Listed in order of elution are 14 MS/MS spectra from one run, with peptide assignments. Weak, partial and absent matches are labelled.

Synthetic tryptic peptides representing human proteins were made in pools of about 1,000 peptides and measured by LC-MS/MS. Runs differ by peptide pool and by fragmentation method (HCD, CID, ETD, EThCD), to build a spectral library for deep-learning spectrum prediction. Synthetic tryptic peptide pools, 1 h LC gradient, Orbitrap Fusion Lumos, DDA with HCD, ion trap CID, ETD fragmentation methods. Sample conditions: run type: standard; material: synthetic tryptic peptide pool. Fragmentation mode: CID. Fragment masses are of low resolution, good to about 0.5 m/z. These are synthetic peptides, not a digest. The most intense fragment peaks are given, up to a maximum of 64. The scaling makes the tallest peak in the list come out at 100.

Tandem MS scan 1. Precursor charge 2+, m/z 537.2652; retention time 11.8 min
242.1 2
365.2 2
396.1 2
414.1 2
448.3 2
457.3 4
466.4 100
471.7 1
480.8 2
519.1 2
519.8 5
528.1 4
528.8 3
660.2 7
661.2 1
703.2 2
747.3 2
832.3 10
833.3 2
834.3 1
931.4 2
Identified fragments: 660.2 = y5 | 832.3 = y7 +GD | 480.8 = y8 2+ +Q | 242.1 = b2 +LQ | 414.1 = b4 +GD | 396.1 = b4-H2O | 661.2 = y5 13C | 833.3 = y7 13C
ID: LQGDNLEER
Probability correct: 0.80

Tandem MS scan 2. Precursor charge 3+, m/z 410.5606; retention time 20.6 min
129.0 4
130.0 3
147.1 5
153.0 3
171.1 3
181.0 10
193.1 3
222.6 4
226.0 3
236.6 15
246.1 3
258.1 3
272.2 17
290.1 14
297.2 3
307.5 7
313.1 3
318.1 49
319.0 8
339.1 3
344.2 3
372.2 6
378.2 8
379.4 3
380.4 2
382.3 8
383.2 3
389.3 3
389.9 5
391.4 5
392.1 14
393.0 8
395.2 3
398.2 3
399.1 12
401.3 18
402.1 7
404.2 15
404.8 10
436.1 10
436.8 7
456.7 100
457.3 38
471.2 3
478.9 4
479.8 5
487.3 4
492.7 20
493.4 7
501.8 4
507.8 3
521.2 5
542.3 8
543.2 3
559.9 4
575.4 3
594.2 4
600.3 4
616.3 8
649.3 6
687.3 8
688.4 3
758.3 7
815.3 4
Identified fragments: 147.1 = y1 +K | 246.1 = y2 +V | 487.3 = y4 +QL | 616.3 = y5 +E | 687.3 = y6 +A | 344.2 = y6 2+ | 758.3 = y7 +A | 815.3 = y8 +G | 456.7 = y9 2+ +P | 181.0 = b2 +(+26.02)-PG | 318.1 = b3 +H | 236.6 = b5 2+ +PG | 272.2 = b6 2+ +A | 372.2 = b8 2+ +AE | 436.1 = b9 2+ +Q | 492.7 = b10 2+ +L | 542.3 = b11 2+ +V | 129.0 = y1-H2O | 153.0 = a2 | 290.1 = a3 | 404.8 = p-H2O 3+ | 688.4 = y6 13C
ID: (+26.02)-PGHPGAAEQLVK
Probability correct: 0.90

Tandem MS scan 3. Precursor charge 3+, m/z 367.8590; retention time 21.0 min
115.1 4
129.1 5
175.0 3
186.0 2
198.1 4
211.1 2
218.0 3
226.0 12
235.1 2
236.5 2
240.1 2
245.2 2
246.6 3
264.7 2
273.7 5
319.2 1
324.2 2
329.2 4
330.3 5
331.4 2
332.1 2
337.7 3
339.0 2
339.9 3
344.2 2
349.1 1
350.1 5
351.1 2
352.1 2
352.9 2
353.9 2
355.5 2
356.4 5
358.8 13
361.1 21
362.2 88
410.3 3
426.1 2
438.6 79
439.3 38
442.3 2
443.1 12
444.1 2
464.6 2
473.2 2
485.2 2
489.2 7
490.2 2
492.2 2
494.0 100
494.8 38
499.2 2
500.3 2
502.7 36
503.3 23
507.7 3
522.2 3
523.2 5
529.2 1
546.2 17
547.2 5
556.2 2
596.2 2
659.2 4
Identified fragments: 175.0 = y1 +R | 361.1 = y2 +W | 489.2 = y3 +K | 546.2 = y4 +G | 659.2 = y5 +L | 330.3 = y5 2+ | 410.3 = y6 2+ +C(+57.02) | 438.6 = y7 2+ +G | 502.7 = y8 2+ +Q | 226.0 = b2 +PQ | 443.1 = b4 +GC(+57.02) | 556.2 = b5 +L | 198.1 = a2 | 444.1 = b4 13C | 490.2 = y3 13C | 547.2 = y4 13C
ID: PQGC(+57.02)LGKWR
Probability correct: 0.99

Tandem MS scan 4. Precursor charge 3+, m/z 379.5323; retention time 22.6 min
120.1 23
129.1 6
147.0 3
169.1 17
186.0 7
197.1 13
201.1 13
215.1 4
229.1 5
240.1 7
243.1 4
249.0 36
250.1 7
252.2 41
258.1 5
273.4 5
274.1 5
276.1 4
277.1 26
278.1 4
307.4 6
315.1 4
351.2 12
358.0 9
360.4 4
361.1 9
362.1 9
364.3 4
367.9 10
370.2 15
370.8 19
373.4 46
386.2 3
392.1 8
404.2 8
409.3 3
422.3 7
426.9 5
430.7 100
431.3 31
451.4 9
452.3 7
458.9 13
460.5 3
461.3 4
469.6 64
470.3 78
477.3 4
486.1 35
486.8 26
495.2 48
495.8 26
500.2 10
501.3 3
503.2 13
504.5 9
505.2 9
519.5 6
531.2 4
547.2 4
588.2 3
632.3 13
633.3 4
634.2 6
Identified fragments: 147.0 = y1 +K | 503.2 = y4 +SRL | 252.2 = y4 2+ | 632.3 = y5 +E | 430.7 = y7 2+ +NL | 277.1 = b2 +M(+15.99)E | 361.1 = b6 2+ | 120.1 = a1 | 249.0 = a2 | 495.2 = b8 2+ or y8 2+
ID: M(+15.99)ENLESRLK with an M+1 precursor
Probability correct: 0.90
Also possible: M(+15.99)EN(+0.98)LESRLK (confidence 0.05)

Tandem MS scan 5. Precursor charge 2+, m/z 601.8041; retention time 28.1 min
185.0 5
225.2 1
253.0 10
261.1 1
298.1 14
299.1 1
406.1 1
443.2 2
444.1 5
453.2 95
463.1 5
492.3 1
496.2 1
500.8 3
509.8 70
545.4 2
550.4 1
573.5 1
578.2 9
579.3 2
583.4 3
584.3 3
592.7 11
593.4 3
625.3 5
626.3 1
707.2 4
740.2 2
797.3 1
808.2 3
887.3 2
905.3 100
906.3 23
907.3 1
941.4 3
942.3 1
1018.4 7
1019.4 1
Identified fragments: 406.1 = y4 | 463.1 = y5 +G | 578.2 = y6 +N(+0.98) | 707.2 = y7 +E | 808.2 = y8 +T | 905.3 = y9 +P | 453.2 = y9 2+ | 1018.4 = y10 +L | 509.8 = y10 2+ | 185.0 = b2 +LA | 298.1 = b3 +L | 496.2 = b5 +PT | 625.3 = b6 +E | 797.3 = b8 +N(+0.98)G | 941.4 = b10 +SG | 887.3 = y9-H2O | 444.1 = y9-H2O 2+ | 500.8 = y10-H2O 2+ | 592.7 = p-H2O 2+ | 579.3 = y6 13C | 626.3 = b6 13C | 906.3 = y9 13C | 942.3 = b10 13C | 1019.4 = y10 13C
ID: LALPTEN(+0.98)GSGSR
Probability correct: 0.99

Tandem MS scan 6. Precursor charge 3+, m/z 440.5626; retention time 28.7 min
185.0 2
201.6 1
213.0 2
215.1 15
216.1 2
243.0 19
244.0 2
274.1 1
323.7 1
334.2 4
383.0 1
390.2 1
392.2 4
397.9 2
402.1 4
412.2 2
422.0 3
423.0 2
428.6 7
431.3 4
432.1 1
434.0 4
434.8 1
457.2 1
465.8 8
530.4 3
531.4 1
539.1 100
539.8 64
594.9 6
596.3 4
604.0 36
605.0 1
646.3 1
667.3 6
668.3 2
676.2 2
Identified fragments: 465.8 = y7 2+ | 539.1 = y8 2+ +F | 604.0 = y9 2+ +E | 243.0 = b2 +LE | 530.4 = y8-H2O 2+ | 594.9 = y9-H2O 2+ | 215.1 = a2
ID: LEFFHEDVRK
Probability correct: 0.99

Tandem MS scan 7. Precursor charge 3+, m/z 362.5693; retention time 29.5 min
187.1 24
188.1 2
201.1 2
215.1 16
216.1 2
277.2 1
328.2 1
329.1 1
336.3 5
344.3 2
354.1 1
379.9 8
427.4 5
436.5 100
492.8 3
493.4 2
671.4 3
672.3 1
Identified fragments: 671.4 = y6 | 336.3 = y6 2+ | 379.9 = y7 2+ +S | 436.5 = y8 2+ +I | 492.8 = y9 2+ +L | 215.1 = b2 +TL | 427.4 = y8-H2O 2+ | 187.1 = a2 | 672.3 = y6 13C
ID: TLISPSVLKK
Probability correct: 0.90

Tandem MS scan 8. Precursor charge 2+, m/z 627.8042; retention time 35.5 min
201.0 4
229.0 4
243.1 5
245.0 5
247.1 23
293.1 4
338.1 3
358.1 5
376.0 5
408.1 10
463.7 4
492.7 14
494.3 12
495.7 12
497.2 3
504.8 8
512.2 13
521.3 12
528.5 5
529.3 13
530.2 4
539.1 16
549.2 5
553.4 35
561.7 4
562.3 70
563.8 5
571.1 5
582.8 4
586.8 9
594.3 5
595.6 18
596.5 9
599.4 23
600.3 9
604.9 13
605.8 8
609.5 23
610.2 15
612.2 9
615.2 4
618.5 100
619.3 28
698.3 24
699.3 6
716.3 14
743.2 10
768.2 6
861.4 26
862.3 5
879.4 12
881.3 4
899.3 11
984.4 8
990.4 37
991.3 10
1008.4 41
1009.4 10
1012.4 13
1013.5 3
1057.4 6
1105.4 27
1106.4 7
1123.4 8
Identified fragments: 247.1 = y2 +DL | 376.0 = y3 +E | 539.1 = y4 +Y | 743.2 = y6 +GM(+15.99) | 899.3 = y7 +R | 1012.4 = y8 +L | 243.1 = b2 +EL | 512.2 = b4 +LR | 716.3 = b6 +GM(+15.99) | 879.4 = b7 +Y | 1008.4 = b8 +E | 1123.4 = b9 +D | 562.3 = b9 2+ | 229.0 = y2-H2O | 358.1 = y3-H2O | 881.3 = y7-H2O | 338.1 = b3-H2O | 494.3 = b4-H2O | 698.3 = b6-H2O | 861.4 = b7-H2O | 990.4 = b8-H2O | 1105.4 = b9-H2O | 553.4 = b9-H2O 2+ | 618.5 = p-H2O 2+ | 991.3 = b8-H2O 13C | 1009.4 = b8 13C | 1013.5 = y8 13C
ID: ELLRGM(+15.99)YEDL
Probability correct: 0.99

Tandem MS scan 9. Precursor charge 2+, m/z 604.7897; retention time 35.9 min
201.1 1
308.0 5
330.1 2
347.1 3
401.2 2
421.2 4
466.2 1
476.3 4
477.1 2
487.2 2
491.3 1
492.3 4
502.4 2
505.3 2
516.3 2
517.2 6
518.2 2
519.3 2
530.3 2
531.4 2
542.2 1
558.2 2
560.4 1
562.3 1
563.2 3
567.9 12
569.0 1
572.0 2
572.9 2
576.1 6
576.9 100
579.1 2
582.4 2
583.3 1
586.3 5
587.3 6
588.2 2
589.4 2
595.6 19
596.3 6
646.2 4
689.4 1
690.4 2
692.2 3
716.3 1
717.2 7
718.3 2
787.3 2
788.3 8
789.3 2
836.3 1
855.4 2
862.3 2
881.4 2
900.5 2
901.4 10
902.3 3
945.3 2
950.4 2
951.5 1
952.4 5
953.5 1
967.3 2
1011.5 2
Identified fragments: 347.1 = y3 +GN(+0.98)R | 517.2 = y5 +GL | 646.2 = y6 +E | 717.2 = y7 +A | 788.3 = y8 +A | 901.4 = y9 +L | 308.0 = b2 +FC(+57.02) | 421.2 = b3 +L | 563.2 = b5 +AA | 692.2 = b6 +E | 862.3 = b8 +GL | 330.1 = y3-NH3 | 595.6 = p-H2O 2+ | 518.2 = y5 13C | 718.3 = y7 13C | 789.3 = y8 13C | 902.3 = y9 13C
ID: FC(+57.02)LAAEGLGN(+0.98)R
Probability correct: 0.95

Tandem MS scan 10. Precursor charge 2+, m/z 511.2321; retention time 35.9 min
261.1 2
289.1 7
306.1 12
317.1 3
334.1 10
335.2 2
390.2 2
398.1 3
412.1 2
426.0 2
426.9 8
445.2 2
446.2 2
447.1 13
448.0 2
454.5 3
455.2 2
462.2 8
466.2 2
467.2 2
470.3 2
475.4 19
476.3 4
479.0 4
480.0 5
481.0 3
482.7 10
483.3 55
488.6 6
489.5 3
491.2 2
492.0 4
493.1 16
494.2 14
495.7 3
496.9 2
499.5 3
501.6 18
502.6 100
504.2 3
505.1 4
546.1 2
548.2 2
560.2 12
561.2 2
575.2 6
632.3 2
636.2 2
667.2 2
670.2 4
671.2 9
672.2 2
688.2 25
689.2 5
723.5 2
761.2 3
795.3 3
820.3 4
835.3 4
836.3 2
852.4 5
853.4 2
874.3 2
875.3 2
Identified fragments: 390.2 = y3 +HSM(+15.99) | 447.1 = y4 +G | 560.2 = y5 +L | 688.2 = y6 +Q | 835.3 = y7 +F | 334.1 = b2 +WF | 462.2 = b3 +Q | 575.2 = b4 +L | 632.3 = b5 +G | 670.2 = y6-H2O | 671.2 = y6-NH3 | 445.2 = b3-NH3 | 306.1 = a2 | 502.6 = p-H2O 2+ | 448.0 = y4 13C | 561.2 = y5 13C | 672.2 = y6-NH3 13C | 689.2 = y6 13C | 836.3 = y7 13C
ID: WFQLGHSM(+15.99)
Probability correct: 0.98

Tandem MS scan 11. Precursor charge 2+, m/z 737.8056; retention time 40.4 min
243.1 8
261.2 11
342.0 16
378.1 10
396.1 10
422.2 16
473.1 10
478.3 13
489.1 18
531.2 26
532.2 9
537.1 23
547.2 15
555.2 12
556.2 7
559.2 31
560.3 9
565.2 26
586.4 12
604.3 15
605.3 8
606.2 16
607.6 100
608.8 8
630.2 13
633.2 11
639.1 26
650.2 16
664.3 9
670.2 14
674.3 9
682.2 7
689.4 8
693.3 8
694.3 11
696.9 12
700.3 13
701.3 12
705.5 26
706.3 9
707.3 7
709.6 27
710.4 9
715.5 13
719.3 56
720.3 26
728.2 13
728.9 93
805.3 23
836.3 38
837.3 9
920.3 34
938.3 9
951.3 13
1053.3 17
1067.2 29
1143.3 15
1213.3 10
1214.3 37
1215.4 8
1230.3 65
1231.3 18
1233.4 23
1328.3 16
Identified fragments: 473.1 = y3 +YYK | 633.2 = y4 +C(+57.02) | 805.3 = y6 +GN(+0.98) | 920.3 = y7 +D | 1067.2 = y8 +M(+15.99) | 1214.3 = y9 +F | 607.6 = y9 2+ | 664.3 = y10 2+ +L | 261.2 = b2 +FL | 555.2 = b4 +FM(+15.99) | 670.2 = b5 +D | 1328.3 = b10 | 243.1 = b2-H2O | 537.1 = b4-H2O | 728.9 = p-H2O 2+ | 1215.4 = y9 13C
ID: FLFM(+15.99)DGN(+0.98)C(+57.02)YYK
Probability correct: 0.95

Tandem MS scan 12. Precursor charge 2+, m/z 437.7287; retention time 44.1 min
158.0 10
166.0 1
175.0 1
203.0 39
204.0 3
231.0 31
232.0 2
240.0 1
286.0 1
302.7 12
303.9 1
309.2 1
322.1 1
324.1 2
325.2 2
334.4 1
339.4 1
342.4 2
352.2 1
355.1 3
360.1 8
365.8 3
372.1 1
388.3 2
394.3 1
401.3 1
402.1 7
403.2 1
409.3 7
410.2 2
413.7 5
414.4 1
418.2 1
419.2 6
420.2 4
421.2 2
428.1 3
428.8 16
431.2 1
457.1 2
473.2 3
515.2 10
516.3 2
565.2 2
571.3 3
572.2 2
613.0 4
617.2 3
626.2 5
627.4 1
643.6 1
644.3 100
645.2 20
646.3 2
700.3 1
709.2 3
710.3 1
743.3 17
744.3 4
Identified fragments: 402.1 = y3 +VHF | 515.2 = y4 +L | 644.3 = y5 +E | 743.3 = y6 +V | 231.0 = b2 +MV | 360.1 = b3 +E | 473.2 = b4 +L | 709.2 = b6 +VH | 626.2 = y5-H2O | 203.0 = a2 | 428.8 = p-H2O 2+ | 403.2 = y3 13C | 516.3 = y4 13C | 627.4 = y5-H2O 13C | 645.2 = y5 13C | 710.3 = b6 13C | 744.3 = y6 13C
ID: MVELVHF
Probability correct: 0.99

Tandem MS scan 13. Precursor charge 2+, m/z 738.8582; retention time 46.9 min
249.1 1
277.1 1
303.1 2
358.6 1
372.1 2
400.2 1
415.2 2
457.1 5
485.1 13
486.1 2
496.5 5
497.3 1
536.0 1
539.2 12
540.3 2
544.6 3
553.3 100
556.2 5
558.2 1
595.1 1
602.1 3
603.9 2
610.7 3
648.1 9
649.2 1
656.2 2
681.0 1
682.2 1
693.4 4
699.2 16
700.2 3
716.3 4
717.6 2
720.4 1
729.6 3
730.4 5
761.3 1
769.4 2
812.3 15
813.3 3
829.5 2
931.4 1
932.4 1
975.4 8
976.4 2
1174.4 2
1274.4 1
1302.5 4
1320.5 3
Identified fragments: 303.1 = y2 +QR | 556.2 = y4 +PR | 716.3 = y5 +C(+57.02) | 829.5 = y6 +L | 553.3 = y8 2+ +LY | 610.7 = y9 2+ +D | 485.1 = b4 | 648.1 = b5 +Y | 761.3 = b6 +L | 1174.4 = b9 +C(+57.02)PR | 1302.5 = b10 +Q | 539.2 = y4-NH3 | 699.2 = y5-NH3 | 812.3 = y6-NH3 | 975.4 = y7-NH3 | 457.1 = a4 | 486.1 = b4 13C | 540.3 = y4-NH3 13C | 649.2 = b5 13C | 700.2 = y5-NH3 13C | 813.3 = y6-NH3 13C | 976.4 = y7-NH3 13C
ID: C(+39.99)LDLYLC(+57.02)PRQR
Probability correct: 0.75

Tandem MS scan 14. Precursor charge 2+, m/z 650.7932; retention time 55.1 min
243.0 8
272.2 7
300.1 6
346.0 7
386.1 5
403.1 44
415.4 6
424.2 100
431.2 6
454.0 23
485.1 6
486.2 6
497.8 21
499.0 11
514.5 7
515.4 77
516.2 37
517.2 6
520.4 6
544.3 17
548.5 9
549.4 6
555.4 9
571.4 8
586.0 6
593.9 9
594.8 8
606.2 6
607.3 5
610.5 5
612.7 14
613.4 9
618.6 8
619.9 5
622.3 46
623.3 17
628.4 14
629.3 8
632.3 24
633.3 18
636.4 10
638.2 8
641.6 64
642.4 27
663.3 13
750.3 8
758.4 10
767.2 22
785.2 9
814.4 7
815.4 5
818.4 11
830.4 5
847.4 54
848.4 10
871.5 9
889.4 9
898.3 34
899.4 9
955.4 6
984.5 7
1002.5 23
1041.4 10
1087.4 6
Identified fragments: 346.0 = y3 +GNR | 403.1 = y4 +G | 516.2 = y5 +L | 663.3 = y6 +F | 750.3 = y7 +S | 847.4 = y8 +P | 424.2 = y8 2+ | 497.8 = y9 2+ +F | 454.0 = b3 +C(+39.99)YF | 638.2 = b5 +PS | 785.2 = b6 +F | 898.3 = b7 +L | 955.4 = b8 +G | 272.2 = y2-NH3 | 386.1 = y4-NH3 | 830.4 = y8-NH3 | 767.2 = b6-H2O | 641.6 = p-H2O 2+ | 517.2 = y5 13C | 848.4 = y8 13C | 899.4 = b7 13C
ID: C(+39.99)YFPSFLGGNR
Probability correct: 0.75